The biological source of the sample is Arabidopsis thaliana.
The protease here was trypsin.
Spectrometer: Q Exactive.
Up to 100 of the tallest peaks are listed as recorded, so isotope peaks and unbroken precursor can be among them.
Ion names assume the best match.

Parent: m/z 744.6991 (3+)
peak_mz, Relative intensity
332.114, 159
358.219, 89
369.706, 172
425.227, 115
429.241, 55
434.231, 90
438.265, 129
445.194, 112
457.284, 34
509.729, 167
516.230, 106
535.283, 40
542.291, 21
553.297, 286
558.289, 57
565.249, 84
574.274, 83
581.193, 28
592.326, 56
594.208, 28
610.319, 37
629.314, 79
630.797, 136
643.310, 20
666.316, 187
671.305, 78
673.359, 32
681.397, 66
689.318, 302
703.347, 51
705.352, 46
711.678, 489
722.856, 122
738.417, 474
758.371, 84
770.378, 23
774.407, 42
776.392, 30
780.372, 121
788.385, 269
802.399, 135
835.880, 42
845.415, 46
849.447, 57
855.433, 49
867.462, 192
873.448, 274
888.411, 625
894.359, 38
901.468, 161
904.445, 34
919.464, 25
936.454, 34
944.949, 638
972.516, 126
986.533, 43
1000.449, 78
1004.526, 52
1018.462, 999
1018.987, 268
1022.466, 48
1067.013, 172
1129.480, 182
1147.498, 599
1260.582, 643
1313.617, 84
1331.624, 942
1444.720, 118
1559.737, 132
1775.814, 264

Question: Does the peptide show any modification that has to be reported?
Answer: Yes, it carries trioxidation on C12.

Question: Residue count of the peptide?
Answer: The peptide has 19 residues.

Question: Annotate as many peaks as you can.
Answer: {"553.297": "y4", "681.397": "y5 +K", "738.417": "y6 +G", "867.462": "y7 +E", "434.231": "y7++", "1018.462": "y8 +C(+47.98)", "509.729": "y8++", "1147.498": "y9 +E", "1260.582": "y10 +L", "630.797": "y10++", "1331.624": "y11 +A", "666.316": "y11++", "1444.720": "y12 +I", "722.856": "y12++", "1559.737": "y13 +D", "780.372": "y13++", "1775.814": "y15 +SE", "888.411": "y15++", "944.949": "y16++ +I", "1067.013": "y18++ +PF", "711.678": "y18+++", "457.284": "b4", "673.359": "b6 +SE", "788.385": "b7 +D", "901.468": "b8 +I", "972.516": "b9 +A", "535.283": "y4-H2O", "849.447": "y7-H2O", "425.227": "y7-H2O++", "1000.449": "y8-H2O", "1129.480": "y9-H2O", "565.249": "y9-H2O++", "1313.617": "y11-H2O", "835.880": "y14-H2O++", "770.378": "b7-H2O", "332.114": "SED internal", "445.194": "ISED internal", "689.318": "PFISED internal"}

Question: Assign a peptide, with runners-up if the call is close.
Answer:
1) VPFISEDIALEC(+47.98)EGKDKYK	good, 90%